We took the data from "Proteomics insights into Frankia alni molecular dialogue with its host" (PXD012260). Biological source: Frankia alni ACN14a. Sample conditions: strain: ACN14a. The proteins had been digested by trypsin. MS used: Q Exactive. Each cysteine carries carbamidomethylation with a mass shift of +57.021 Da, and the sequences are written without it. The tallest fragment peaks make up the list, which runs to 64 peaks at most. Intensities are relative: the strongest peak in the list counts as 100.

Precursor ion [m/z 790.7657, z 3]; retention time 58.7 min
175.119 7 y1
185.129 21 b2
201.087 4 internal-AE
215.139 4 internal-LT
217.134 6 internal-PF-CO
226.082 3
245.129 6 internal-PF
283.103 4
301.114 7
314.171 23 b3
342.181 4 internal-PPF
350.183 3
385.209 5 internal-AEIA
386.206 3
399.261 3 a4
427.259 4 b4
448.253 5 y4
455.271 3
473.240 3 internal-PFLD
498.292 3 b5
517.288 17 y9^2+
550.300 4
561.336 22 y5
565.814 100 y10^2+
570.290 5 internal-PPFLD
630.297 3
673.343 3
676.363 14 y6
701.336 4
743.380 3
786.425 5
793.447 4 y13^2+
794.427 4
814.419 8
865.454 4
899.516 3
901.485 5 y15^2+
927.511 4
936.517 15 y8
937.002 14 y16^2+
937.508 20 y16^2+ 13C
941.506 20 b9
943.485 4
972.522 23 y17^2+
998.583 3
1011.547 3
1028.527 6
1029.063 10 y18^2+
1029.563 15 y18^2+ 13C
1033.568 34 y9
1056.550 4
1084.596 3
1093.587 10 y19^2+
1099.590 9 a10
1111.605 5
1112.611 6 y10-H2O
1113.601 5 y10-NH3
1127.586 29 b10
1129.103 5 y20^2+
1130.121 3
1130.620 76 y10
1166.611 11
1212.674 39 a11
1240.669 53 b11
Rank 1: LAEIAATDRWIPPFLDLTTAR (firm)
Modifications: none
Monoisotopic mass: 2369.2743 Da
Precursor error: +0.4 ppm
Bond coverage: 16 of 20
Source protein: Phosphoserine aminotransferase (serC, Q0RUF0)
Residues: 220-240
Residues whose order the peaks leave open: T7-D8, F14-L15, T18-A20